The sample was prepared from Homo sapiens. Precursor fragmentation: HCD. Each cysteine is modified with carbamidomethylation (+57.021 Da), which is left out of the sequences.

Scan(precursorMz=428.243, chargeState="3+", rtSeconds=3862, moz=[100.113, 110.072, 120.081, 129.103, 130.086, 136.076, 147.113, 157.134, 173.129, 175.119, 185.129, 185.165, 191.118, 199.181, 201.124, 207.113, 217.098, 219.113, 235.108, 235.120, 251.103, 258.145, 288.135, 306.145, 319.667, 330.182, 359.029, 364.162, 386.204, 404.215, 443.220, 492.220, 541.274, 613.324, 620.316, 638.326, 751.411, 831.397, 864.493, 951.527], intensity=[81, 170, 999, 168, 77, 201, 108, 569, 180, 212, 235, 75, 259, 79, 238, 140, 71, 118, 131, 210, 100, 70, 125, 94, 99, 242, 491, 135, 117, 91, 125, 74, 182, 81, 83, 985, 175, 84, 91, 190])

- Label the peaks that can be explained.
  147.113 y1 +K; 404.215 y3 +EQ; 541.274 y4 +H; 638.326 y5 +P; 319.667 y5^2; 751.411 y6 +L; 864.493 y7 +L; 951.527 y8 +S; 185.129 b2 +IA; 129.103 y1-H2O; 130.086 y1-NH3; 258.145 y2-NH3; 386.204 y3-H2O; 620.316 y5-H2O; 157.134 a2; 173.129 internal SL-CO; 191.118 internal AF-CO; 201.124 internal SL; 207.113 internal FS-CO; 217.098 internal FS-H2O; 219.113 internal AF; 235.108 internal FS; 235.120 internal PH; 288.135 internal AFS-H2O; 306.145 internal AFS; 364.162 internal PHE; 492.220 internal PHEQ; 110.072 Imm-H; 120.081 Imm-F

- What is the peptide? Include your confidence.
  IAFSLLPHEQK
Reliability: 99%